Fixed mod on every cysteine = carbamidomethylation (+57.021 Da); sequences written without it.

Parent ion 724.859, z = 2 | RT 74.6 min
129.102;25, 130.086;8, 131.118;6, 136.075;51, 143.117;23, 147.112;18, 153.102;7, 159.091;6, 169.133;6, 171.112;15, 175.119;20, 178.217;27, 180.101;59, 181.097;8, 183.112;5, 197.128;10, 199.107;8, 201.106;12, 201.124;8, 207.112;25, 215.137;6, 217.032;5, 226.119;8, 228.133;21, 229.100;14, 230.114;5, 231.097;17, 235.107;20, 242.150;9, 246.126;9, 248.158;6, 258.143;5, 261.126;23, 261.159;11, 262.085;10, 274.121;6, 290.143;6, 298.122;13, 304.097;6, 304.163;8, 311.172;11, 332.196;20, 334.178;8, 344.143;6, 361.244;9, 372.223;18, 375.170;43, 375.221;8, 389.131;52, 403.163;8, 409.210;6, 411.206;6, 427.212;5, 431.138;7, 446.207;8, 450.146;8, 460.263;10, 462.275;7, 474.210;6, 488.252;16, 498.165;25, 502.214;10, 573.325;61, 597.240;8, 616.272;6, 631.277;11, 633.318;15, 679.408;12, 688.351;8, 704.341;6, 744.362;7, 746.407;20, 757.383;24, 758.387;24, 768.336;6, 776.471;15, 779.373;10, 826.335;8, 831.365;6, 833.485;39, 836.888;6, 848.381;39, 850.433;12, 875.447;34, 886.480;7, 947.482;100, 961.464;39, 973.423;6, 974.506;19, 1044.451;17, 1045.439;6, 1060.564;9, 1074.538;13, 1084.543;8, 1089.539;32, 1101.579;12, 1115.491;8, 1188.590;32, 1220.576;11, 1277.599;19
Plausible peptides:
1. IM[Oxidation]NLICDPDLTK: confident, 99%
Modifications: oxidation on M2
Calculated mass: 1447.7051 Da
Matched intensity: 23%
Cleavages seen: 9 of 11
Protein's organism: Homo sapiens
Stretches of unproven order: I1-M2, P8-D9
Assigned peaks: 147.112 -> y1 | 248.158 -> y2 | 361.244 -> y3 | 573.325 -> y5 | 688.351 -> y6 | 848.381 -> y7 | 961.464 -> y8 | 1074.538 -> y9 | 1188.590 -> y10 | 261.126 -> b2 | 375.170 -> b3 | 488.252 -> b4 | 129.102 -> y1-H2O | 130.086 -> y1-NH3 | 197.128 -> b2-CH4SO | 311.172 -> b3-CH4SO

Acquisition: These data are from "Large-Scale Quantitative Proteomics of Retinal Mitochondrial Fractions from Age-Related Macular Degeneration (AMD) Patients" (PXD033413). The specimen is from Homo sapiens. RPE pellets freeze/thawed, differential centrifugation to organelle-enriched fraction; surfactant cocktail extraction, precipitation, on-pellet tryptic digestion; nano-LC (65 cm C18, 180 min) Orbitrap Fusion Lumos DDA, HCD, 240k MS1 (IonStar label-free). The sample: material: retinal pigment epithelium, organelle-enriched fraction; clinical group: no AMD (Minnesota Grading System stage 1). The protease here was trypsin. Mass spectrometer used: Orbitrap Fusion Lumos.